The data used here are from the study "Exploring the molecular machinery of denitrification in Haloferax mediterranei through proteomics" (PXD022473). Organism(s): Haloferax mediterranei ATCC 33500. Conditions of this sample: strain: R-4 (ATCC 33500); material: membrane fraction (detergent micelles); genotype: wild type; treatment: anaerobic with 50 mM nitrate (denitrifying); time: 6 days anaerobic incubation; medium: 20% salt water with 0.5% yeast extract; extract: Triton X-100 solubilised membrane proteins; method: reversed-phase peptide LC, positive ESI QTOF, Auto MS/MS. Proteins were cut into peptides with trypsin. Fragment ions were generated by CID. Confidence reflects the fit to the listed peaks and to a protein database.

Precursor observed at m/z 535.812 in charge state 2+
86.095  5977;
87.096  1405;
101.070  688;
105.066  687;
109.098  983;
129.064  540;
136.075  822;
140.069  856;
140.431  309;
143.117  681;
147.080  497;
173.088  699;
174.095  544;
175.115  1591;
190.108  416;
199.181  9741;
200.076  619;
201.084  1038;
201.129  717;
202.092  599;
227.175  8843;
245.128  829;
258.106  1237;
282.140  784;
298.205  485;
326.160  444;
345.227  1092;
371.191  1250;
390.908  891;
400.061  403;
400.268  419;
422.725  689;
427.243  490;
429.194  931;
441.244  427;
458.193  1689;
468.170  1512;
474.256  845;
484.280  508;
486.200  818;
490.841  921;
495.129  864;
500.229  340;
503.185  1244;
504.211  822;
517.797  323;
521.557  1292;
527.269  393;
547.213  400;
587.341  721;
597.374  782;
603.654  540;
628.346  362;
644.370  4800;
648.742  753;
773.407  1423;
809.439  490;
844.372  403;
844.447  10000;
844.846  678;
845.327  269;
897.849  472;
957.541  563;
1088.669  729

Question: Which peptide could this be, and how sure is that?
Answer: LLAEGIEGLR (99%)

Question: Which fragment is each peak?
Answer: 175.115 is y1; 345.227 is y3; 474.256 is y4; 587.341 is y5; 644.370 is y6; 773.407 is y7; 844.447 is y8; 422.725 is y8²⁺; 957.541 is y9; 227.175 is b2; 298.205 is b3; 484.280 is b5; 199.181 is a2; 201.084 is int AE; 258.106 is int AEG; 371.191 is int LAEG; 429.194 is int EGIE; 86.095 is imm L/I

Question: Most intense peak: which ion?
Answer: m/z 844.447 = y8; the last 8 residues (AEGIEGLR), charge 1+.

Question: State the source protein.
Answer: F420-dependent NADP reductase (npdG, I3R1M5), residues 175 to 184.

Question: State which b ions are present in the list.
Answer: b2, b3 and b5.

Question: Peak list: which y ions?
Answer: y1, y3, y4, y5, y6, y7, y8 and y9.